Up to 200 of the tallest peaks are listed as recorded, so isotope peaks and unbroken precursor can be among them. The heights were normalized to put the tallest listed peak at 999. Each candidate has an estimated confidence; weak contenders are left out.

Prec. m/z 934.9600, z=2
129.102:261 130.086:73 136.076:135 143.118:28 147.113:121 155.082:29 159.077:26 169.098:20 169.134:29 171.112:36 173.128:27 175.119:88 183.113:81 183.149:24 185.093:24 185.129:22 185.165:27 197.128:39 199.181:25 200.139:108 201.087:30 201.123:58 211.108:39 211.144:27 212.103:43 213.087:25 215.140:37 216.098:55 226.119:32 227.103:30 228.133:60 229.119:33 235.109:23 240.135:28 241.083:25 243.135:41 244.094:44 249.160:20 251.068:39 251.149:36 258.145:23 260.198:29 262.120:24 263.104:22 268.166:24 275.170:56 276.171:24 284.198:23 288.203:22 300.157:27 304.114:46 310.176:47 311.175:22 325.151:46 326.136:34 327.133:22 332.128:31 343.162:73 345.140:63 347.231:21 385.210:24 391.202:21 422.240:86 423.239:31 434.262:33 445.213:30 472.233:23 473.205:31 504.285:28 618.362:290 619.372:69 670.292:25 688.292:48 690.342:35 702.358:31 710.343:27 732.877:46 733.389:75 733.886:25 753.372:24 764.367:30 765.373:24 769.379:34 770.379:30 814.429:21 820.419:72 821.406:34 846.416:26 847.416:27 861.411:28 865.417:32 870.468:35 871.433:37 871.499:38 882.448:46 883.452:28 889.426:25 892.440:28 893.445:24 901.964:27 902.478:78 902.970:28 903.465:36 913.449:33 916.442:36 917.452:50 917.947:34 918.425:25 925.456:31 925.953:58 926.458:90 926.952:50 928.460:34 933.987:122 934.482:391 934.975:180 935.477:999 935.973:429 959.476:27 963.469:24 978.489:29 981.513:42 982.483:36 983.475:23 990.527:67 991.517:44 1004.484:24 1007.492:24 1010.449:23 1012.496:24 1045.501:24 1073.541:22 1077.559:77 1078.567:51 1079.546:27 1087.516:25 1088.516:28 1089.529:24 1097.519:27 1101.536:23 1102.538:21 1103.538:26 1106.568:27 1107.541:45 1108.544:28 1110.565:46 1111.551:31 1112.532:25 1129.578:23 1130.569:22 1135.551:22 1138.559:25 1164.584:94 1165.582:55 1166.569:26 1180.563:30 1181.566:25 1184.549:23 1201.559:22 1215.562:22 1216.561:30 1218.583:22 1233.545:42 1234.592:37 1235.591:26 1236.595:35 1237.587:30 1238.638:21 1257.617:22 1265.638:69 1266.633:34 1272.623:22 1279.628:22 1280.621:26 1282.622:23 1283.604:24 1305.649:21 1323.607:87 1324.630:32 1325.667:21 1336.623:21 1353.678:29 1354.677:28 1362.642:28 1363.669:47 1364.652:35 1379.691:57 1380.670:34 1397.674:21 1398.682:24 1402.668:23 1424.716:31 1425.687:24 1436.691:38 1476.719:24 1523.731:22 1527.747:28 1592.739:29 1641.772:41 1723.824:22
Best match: QVDFNTSSGLSDPVFGAK (confidence 90%)
Modifications: none
Chemical formula: C82H125N21O29
Precursor mass error: +5.5 ppm
Explained intensity: 26%
Backbone bonds with an ion: 13 of 17
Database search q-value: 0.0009
Stretches of unproven order: Q1-V2, G9-L10, P13-V14, G16-A17
Fragment assignments:
mz,ion
129.10,y1-H2O
130.09,y1-NH3
147.11,y1
200.14,a2
201.12,y2-NH3
211.11,b2-NH3
228.13,b2
258.15,y3-NH3
275.17,y3
276.17,y3 iso1
325.15,b3-H2O
326.14,b3-NH3
343.16,b3
422.24,y4
423.24,y4 iso1
473.21,b4-NH3
504.29,y5-NH3
618.36,y6
688.29,b6-NH3
690.34,y14 2+
733.39,y7
820.42,y8
925.95,precursor-H2O 2+
926.46,precursor-H2O 2+ iso1
926.95,precursor-H2O 2+ iso2
990.53,y10
1077.56,y11
1078.57,y11 iso1
1164.58,y12
1165.58,y12 iso1
1233.55,b12-H2O
1265.64,y13
1266.63,y13 iso1
1362.64,y14-NH3
1379.69,y14
1641.77,y16
1723.82,y17-NH3
Probable co-eluting peptide: YRDETVTLESEISSLK/2 at m/z 935.47, with y2 260.20, y3 347.23, y4 434.26, b8 978.49, b11 1323.61, b12 1436.69, b13 1523.73

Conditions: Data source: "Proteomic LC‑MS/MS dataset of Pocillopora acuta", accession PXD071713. Organism(s): Pocillopora acuta. Sample details: material: whole larvae (pool of 10); time: planula larva. Digestion of the proteins employed trypsin. The peptide ions were fragmented by HCD; the mass spectrometer was Q Exactive HF.